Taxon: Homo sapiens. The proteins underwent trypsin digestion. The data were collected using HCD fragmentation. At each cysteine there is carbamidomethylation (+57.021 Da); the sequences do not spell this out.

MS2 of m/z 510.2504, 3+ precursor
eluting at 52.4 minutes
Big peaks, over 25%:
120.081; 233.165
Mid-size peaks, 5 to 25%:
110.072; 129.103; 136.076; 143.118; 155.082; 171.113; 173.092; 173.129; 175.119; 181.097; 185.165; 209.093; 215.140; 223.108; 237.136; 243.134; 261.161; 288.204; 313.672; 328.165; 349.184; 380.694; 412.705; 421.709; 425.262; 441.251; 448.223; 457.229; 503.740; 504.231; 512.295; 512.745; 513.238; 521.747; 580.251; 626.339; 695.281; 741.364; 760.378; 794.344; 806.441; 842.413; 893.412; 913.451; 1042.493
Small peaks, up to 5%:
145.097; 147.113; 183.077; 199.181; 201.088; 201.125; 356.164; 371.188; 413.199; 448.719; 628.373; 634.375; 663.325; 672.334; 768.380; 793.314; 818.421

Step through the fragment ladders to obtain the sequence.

Given a precursor m/z of 510.2504 and a charge of 3+, the neutral mass equals 1527.729 Da.

y ladder from the C-terminus, baseline water + proton = 19.018:
y1 175.119: +156.101 = R
y2 288.204: +113.085 = L/I
y3 425.262: +137.058 = H
y4 512.295: +87.033 = S
y5 626.339: +114.044 = N
y6 741.364: +115.025 = D
y7 842.413: +101.049 = T
y8 913.451: +71.038 = A
y9 1042.493: +129.042 = E
From the last y ion up to MH+: 486.24 = an open gap

Partial sequence: [486.24 Da]EATDNSHLR. Any L could be I.

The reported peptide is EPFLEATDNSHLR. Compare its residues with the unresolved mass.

Gap 486.24 -> EPFL (486.248)
The peptide's calculated mass is 1527.732 Da.

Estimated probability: 99%
Fragment matches: 175.119: y1, 288.204: y2, 425.262: y3, 512.295: y4, 626.339: y5, 313.672: y5²⁺, 741.364: y6, 371.188: y6²⁺, 842.413: y7, 421.709: y7²⁺, 913.451: y8, 457.229: y8²⁺, 1042.493: y9, 521.747: y9²⁺, 412.705: y7-H2O²⁺, 413.199: y7-NH3²⁺, 448.223: y8-H2O²⁺, 448.719: y8-NH3²⁺, 512.745: y9-H2O²⁺, 513.238: y9-NH3²⁺, 209.093: b2-H2O, 356.164: b3-H2O, 145.097: int AT-CO, 155.082: int AT-H2O, 173.092: int AT, 183.077: int EA-H2O, 201.088: int EA, 215.140: int LE-CO, 233.165: int FL-CO, 243.134: int LE, 261.161: int FL, 110.072: imm. H, 120.081: imm. F
Looks chimeric with: GLQVHVVVDACSSR, charge 3, m/z 509.60; its peaks: 171.113: b2, 349.184: y3, 580.251: y5, 695.281: y6, 794.344: y7, 893.412: y8